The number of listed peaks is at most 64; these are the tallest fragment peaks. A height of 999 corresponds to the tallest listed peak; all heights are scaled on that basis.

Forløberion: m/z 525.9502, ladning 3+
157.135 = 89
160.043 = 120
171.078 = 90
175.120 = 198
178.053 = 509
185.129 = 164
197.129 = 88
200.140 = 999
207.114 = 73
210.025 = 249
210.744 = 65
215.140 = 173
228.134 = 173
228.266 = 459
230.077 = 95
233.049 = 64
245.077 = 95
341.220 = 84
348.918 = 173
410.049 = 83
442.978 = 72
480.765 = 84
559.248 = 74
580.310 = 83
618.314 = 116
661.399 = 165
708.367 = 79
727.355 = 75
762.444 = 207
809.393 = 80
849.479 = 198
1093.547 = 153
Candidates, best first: {"(cam)-GILAADESTSTIGKR": "70%"}
Observed mass: 1574.829 Da
Assigned peaks: y1 = 175.120 | y6 = 661.399 | y7 = 762.444 | y8 = 849.479 | y10 = 1093.547 | y12(2+) = 618.314 | b2 = 228.134 | b3 = 341.220 | b7 = 727.355 | y9-H2O(2+) = 480.765 | b6-H2O = 580.310 | a2 = 200.140 | internal LA-CO = 157.135 | internal LA = 185.129 | internal TI-H2O = 197.129 | internal TI = 215.140 | internal DE = 245.077

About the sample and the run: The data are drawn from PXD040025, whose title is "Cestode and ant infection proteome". The material is from Temnothorax nylanderi. Digestion protease: trypsin. The instrument was Q Exactive HF, and the fragmentation method was HCD.